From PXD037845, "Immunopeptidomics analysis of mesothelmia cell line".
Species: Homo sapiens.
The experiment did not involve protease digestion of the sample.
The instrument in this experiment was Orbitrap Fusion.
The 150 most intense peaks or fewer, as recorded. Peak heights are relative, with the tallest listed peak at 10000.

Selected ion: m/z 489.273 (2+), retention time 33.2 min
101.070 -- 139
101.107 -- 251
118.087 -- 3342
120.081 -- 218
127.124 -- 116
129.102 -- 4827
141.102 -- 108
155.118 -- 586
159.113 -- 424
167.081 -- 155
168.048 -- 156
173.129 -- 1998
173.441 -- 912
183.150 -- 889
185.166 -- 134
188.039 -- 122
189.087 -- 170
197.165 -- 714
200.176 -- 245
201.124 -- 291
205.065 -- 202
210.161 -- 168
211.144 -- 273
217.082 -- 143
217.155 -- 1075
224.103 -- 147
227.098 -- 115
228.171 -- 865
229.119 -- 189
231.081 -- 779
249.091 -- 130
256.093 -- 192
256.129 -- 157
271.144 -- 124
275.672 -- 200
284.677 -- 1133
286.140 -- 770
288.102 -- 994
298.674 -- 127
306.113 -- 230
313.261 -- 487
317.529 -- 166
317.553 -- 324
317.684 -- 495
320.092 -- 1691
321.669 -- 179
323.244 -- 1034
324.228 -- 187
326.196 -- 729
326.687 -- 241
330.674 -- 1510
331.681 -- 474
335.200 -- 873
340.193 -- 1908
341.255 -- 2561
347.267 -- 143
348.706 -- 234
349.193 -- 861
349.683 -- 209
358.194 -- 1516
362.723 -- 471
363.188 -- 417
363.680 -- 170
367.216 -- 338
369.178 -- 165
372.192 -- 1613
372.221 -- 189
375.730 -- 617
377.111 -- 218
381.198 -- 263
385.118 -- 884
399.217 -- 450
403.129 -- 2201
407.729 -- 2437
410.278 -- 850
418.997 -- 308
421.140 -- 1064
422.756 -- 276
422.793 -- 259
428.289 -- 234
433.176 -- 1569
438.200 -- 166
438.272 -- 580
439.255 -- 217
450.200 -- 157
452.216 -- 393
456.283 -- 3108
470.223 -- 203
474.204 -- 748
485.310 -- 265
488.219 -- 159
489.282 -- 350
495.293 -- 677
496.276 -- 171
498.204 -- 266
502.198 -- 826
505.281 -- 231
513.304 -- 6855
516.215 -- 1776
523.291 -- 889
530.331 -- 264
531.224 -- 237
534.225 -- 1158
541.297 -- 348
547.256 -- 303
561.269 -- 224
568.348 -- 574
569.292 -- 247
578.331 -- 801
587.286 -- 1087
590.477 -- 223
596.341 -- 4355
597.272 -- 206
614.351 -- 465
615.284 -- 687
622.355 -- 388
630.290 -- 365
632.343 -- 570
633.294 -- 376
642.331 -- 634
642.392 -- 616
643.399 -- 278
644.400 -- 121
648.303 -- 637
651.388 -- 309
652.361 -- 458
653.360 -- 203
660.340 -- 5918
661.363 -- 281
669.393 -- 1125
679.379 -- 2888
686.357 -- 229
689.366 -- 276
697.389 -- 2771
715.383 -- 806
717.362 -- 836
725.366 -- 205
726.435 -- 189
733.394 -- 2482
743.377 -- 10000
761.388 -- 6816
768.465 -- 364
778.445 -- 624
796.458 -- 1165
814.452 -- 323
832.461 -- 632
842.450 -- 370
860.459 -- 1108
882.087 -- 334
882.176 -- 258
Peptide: KVIDGM(+15.99)TVV, 99%
Calculated monoisotopic mass: 976.5263 Da
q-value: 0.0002
Source protein: Peptidyl-prolyl cis-trans isomerase C (PPIC, P45877)
Precursor neutral mass: 976.531 Da
Fragment annotation:
118.087: y1
217.155: y2
228.171: b2
341.255: b3
456.283: b4
513.304: b5
660.340: b6
330.674: b6^2
761.388: b7
381.198: b7^2
860.459: b8
210.161: b2-H2O
211.144: b2-NH3
323.244: b3-H2O
324.228: b3-NH3
438.272: b4-H2O
439.255: b4-NH3
495.293: b5-H2O
496.276: b5-NH3
596.341: b6-CH4SO
642.331: b6-H2O
321.669: b6-H2O^2
697.389: b7-CH4SO
743.377: b7-H2O
372.192: b7-H2O^2
796.458: b8-CH4SO
842.450: b8-H2O
101.107: a1
200.176: a2
313.261: a3
428.289: a4
485.310: a5
632.343: a6
733.394: a7
832.461: a8
173.129: int. TV-CO
201.124: int. TV
205.065: int. GM(+15.99)
229.119: int. ID
231.081: int. M(+15.99)T-H2O
249.091: int. M(+15.99)T
286.140: int. IDG
288.102: int. GM(+15.99)T-H2O
306.113: int. GM(+15.99)T
320.092: int. DGM(+15.99)
421.140: int. DGM(+15.99)T
433.176: int. IDGM(+15.99)